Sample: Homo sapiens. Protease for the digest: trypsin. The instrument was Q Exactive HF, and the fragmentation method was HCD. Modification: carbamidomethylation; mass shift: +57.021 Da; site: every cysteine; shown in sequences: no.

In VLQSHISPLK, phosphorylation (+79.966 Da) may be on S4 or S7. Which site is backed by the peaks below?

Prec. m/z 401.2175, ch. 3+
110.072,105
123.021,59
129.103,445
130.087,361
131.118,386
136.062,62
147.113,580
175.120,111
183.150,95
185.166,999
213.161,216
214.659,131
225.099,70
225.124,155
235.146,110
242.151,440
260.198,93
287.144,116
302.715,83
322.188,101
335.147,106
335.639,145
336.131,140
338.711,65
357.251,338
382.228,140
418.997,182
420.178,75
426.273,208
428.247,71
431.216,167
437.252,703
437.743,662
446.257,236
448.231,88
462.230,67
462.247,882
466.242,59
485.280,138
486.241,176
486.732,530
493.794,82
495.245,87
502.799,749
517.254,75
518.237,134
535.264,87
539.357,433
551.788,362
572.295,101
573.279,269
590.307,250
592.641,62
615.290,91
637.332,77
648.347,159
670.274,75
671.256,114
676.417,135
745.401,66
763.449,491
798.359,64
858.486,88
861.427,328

b(4) at 428.247 and y(5) at 637.332 can be matched with the modification on S7, but not with it on S4. site: S7 | peptide: VLQSHIS(+79.97)PLK.

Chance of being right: 99%
What each peak is: {"185.166": "a(2)", "502.799": "y(9)-H3PO4++", "147.113": "y(1)", "486.732": "y(8)-NH3++", "763.449": "y(7)-H3PO4", "129.103": "y(1)-H2O", "242.151": "int. LQ", "539.357": "y(5)-H3PO4", "551.788": "y(9)++", "130.087": "y(1)-NH3", "357.251": "y(3)", "861.427": "y(7)", "446.257": "y(8)-H3PO4++", "213.161": "b(2)", "426.273": "y(4)-H3PO4", "486.241": "y(8)-H2O++", "431.216": "y(7)++", "382.228": "y(7)-H3PO4++", "676.417": "y(6)-H3PO4", "110.072": "immonium H", "260.198": "y(2)", "495.245": "y(8)++", "637.332": "y(5)", "428.247": "b(4)", "225.099": "int. SH", "338.711": "y(6)-H3PO4++", "466.242": "int. LQSH"}